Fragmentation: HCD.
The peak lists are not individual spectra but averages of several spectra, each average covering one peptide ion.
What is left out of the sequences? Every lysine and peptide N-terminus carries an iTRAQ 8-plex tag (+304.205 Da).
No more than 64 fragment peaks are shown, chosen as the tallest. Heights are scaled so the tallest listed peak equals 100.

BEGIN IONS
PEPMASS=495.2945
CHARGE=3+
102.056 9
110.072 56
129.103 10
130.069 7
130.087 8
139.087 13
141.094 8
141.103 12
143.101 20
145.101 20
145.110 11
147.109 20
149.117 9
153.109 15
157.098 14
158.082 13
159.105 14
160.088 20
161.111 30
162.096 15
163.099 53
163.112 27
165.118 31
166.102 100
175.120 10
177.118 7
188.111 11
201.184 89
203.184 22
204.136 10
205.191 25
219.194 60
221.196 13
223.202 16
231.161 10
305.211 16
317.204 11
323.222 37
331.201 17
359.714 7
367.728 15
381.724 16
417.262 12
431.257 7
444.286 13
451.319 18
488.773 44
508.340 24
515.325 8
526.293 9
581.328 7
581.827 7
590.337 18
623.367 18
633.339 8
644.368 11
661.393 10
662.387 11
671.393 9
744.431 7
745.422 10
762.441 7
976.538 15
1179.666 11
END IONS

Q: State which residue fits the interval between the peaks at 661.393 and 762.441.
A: Subtraction gives 101.048, which matches the residue mass of threonine (T) (101.048).

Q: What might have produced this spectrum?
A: RAETVDGK (prob. 99%)

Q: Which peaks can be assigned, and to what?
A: 102.06: imm. E, 231.16: b1(2+), 305.21: cleaved tag, 331.20: b3(2+), 381.72: b4(2+), 431.26: b5(2+), 451.32: y1, 488.77: b6(2+), 508.34: y2, 515.33: b2-17, 623.37: y3, 644.37: b3-17, 661.39: b3, 744.43: b4-18, 745.42: b4-17, 762.44: b4, 976.54: b6

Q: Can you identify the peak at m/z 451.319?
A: You are looking at y1 at m/z 451.319, which corresponds to the last residue (K), charge 1+.